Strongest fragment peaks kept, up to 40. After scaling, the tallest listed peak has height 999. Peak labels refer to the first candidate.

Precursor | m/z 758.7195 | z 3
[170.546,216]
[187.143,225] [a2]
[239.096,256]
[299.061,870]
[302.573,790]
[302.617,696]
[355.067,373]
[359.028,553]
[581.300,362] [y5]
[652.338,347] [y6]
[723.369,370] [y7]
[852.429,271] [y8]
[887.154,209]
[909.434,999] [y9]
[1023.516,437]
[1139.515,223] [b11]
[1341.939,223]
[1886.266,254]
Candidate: TIGLDQYGYGALLGEAAFTSAR, 0.90
Elemental formula: C102H156N26O33 | Calculated mass: 2273.1328 Da | Mass error: +1.7 ppm | Share of listed intensity explained: 36% | Backbone bonds with an ion: 6 of 21 | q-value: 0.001 | Protein: L-tyrosine decarboxylase C-terminal domain-containing protein (ASPBRDRAFT_71362, A0A1L9V2J7) | Residues whose order the peaks leave open: T1-A11, F18-R22

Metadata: Sample from Aspergillus brasiliensis CBS 101740. Experimental condition: strain: CBS 101740; material: conidia; treatment: untreated control; dose: 0 J/cm2. Enzyme used for proteolysis: trypsin. Instrument | Q Exactive HF.